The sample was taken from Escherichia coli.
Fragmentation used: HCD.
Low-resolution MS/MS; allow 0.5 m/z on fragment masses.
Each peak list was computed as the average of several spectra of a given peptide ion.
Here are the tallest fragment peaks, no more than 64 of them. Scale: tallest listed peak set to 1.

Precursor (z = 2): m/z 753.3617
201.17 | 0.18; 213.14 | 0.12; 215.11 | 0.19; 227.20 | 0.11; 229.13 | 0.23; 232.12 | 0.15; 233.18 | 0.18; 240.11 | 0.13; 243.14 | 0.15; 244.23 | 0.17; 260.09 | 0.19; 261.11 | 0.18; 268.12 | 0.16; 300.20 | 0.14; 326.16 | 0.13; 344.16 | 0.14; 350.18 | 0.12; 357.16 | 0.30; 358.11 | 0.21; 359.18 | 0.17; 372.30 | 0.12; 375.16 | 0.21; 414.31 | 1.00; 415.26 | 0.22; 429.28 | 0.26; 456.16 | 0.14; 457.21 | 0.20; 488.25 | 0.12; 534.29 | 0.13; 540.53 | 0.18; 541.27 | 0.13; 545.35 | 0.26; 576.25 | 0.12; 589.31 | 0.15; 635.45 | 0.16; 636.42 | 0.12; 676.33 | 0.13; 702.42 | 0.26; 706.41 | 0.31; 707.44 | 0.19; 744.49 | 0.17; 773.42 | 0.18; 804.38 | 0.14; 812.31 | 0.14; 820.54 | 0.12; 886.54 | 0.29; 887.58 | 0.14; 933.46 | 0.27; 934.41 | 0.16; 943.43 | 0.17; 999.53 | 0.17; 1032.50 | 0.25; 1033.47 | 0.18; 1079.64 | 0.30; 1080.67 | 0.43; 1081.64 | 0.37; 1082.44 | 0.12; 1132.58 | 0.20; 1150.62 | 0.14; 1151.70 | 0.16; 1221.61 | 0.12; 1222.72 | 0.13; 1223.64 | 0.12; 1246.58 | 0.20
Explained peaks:
m/z 414.31: y4
m/z 545.35: y5
m/z 676.33: y6
m/z 804.38: y7
m/z 933.46: y8
m/z 1032.50: y9
m/z 260.09: b2
m/z 375.16: b3
m/z 702.42: b6
m/z 300.20: y3-NH3
m/z 357.16: b3-H2O
m/z 456.16: b4-H2O
m/z 457.21: b4-NH3
m/z 812.31: b7-H2O
m/z 943.43: b8-H2O
m/z 232.12: a2
m/z 243.14: b2-NH3 or y2-NH3
m/z 1246.58: b11 or y11
m/z 744.49: prec-H2O^2+
m/z 415.26: y4 13C
m/z 934.41: y8 13C
m/z 1033.47: y9 13C
Proposed sequence: QMDVVEQMMPGLK - firm
Mods: none | Calculated monoisotopic mass: 1504.7088 Da | Explained intensity: 41% | Bond coverage: 8 of 12 | Protein match: Soluble lytic murein transglycosylase (slt, P0AGC3) | Organism: Escherichia coli